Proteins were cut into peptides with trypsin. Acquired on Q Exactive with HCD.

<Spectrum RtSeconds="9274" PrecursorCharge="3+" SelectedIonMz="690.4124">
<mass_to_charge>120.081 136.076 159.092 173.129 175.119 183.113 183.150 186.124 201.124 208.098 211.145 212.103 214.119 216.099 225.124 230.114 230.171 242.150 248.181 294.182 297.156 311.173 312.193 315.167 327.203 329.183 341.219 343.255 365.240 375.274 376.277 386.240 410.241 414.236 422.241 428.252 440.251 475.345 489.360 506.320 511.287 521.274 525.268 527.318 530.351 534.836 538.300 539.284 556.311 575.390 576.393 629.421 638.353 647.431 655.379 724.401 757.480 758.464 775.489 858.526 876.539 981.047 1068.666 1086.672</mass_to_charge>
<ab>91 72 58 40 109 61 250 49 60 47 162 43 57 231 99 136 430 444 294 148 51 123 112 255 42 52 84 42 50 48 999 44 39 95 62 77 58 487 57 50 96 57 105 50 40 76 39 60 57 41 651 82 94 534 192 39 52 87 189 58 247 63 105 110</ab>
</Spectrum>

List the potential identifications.
LQVTNVLSQPLTQATVK[+229.1629] (confidence 0.99)

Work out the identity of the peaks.
376.277 [y1], 576.393 [y3], 647.431 [y4], 475.345 [y2], 242.150 [b2], 230.171 [cleaved tag], 315.167 [int VTN], 183.150 [int PL-CO], 876.539 [y6], 216.099 [int TN], 655.379 [b6], 775.489 [y5], 211.145 [int PL], 294.182 [int PLT-H2O], 230.114 [int TQ], 311.173 [int QVT-H2O], 312.193 [int PLT], 1086.672 [y8], 1068.666 [y8-H2O], 225.124 [b2-NH3], 511.287 [int PLTQA], 414.236 [int VTNV], 638.353 [b6-NH3], 758.464 [y5-NH3], 341.219 [b3], 629.421 [y4-H2O], 428.252 [int TNVL], 534.836 [y8-H2O²⁺], 183.113 [int VT-H2O], 201.124 [int VT], 539.284 [b5-NH3], 858.526 [y6-H2O], 440.251 [int QPLT], 556.311 [b5], 214.119 [int NV], 329.183 [int QVT], 757.480 [y5-H2O], 297.156 [int VTN-H2O], 186.124 [int NV-CO], 212.103 [int TQ-H2O], 327.203 [int NVL], 173.129 [int VT-CO], 538.300 [b5-H2O]

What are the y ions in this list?
y1, y2, y3, y4, y5, y6 and y8.

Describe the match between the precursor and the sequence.
Since the calculated m/z is 690.4104, the error works out to +2.8 ppm.

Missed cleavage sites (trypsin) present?
Zero missed sites.

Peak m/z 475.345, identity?
You are looking at y2 at m/z 475.345, which corresponds to the last 2 residues (VK), charge 1+.